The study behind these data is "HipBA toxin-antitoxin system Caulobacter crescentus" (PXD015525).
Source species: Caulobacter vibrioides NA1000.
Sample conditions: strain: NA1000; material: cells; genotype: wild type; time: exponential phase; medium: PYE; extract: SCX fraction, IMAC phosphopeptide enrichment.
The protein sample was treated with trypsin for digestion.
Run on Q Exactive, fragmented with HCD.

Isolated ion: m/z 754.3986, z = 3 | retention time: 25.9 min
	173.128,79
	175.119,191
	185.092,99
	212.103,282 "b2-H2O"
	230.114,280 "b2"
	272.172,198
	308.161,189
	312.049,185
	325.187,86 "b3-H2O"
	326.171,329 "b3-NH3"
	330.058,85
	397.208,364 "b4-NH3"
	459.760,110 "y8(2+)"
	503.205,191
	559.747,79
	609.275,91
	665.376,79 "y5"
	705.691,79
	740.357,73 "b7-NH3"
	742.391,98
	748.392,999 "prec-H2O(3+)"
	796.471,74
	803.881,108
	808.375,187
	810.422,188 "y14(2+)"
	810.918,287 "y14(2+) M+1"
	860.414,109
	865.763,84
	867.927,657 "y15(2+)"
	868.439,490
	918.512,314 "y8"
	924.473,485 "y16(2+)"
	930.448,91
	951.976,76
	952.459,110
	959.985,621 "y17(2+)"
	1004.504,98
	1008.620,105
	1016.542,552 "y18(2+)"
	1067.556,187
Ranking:
  QTLALDDMLRDAPGVYAQRK (confidence 90%)
Calculated mass: 2260.1634 Da | Mass error: +4.7 ppm | Matched intensity: 63% | Bonds covered: 7 of 19 | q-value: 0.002 | Protein: TonB dependent receptor (CCNA_03615, A0A0H3CDK2) | Residues the ladder does not order: Q1-T2, D7-A12, P13-V15, Y16-K20